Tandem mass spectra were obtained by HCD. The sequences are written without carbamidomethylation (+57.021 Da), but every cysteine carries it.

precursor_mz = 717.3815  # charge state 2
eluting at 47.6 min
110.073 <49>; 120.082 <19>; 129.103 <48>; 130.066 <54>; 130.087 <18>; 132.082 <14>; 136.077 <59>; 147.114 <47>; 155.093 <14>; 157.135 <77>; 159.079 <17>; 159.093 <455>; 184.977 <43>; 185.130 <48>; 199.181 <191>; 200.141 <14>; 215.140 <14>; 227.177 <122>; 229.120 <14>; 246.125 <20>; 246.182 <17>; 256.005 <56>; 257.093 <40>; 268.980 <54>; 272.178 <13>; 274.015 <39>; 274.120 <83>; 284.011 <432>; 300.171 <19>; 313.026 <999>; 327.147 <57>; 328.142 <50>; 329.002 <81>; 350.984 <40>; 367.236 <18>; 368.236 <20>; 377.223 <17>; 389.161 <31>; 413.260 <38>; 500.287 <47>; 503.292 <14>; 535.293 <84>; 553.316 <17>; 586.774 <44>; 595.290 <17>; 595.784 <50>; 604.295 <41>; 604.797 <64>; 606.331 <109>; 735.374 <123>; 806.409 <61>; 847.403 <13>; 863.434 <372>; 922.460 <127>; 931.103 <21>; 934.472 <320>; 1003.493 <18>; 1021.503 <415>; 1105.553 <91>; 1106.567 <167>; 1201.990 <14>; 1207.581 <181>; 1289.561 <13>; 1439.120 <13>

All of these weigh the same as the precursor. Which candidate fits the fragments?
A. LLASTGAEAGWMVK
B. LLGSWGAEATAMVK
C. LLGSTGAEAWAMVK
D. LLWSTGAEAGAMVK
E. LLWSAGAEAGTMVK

E = LLWSAGAEAGTMVK. Match counts for b and y ions: 6 for A, 6 for B, 6 for C, 10 for D and 15 for E.

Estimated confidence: secure, 99%
Peak identities: immonium W 159.093 | y11 1021.503 | y9 863.434 | y10 934.472 | a2 199.181 | y12 1207.581 | y7 735.374 | b2 227.177 | y6 606.331 | y5 535.293 | internal WS 274.120 | y8 806.409 | y12-NH3²⁺ 595.784 | y1-H2O 129.103 | b4 500.287 | y1 147.114 | y12²⁺ 604.295 | b3 413.260 | internal WS-CO 246.125 | internal LW 300.171 | y11-H2O 1003.493 | y1-NH3 130.087 | y3 377.223 | y2 246.182 | y12-H2O²⁺ 595.290 | b5-H2O 553.316 | internal LW-CO 272.178